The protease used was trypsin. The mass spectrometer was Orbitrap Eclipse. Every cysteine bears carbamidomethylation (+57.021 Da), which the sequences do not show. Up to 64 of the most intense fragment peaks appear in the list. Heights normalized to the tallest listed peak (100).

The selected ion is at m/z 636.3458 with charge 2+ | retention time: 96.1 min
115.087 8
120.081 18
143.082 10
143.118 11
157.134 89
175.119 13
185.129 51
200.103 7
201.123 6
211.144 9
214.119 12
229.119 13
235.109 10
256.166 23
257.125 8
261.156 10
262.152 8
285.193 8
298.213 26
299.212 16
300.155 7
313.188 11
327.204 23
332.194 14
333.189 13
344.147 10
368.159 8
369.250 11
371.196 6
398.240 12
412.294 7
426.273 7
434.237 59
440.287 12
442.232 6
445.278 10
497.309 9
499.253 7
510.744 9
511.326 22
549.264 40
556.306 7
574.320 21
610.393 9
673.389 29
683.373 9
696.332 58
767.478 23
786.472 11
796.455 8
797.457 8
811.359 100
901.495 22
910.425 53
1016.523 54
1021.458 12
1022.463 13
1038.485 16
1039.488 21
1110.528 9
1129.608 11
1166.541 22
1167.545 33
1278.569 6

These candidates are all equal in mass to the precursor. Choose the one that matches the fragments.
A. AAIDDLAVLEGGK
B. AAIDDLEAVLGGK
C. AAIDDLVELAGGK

It's C: AAIDDLVELAGGK.

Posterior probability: 99%
Fragment ions:
y3	261.156
y4	332.194
y5	445.278
y6	574.320
y7	673.389
y8	786.472
y9	901.495
y10	1016.523
y11	1129.608
b2	143.082
b3	256.166
b4	371.196
y6-H2O	556.306
a2	115.087
Probably co-isolated: AILAAAVEGAQVDFDTASR/3 at m/z 635.66, with y1 175.119, b2 185.129, y2 262.152, b3 298.213, y3 333.189, b4 369.250, y4 434.237, b5 440.287, b6 511.326, y5 549.264, b7 610.393, y6 696.332, b9 796.455, y7 811.359, y8 910.425, y9 1038.485, y11 1166.541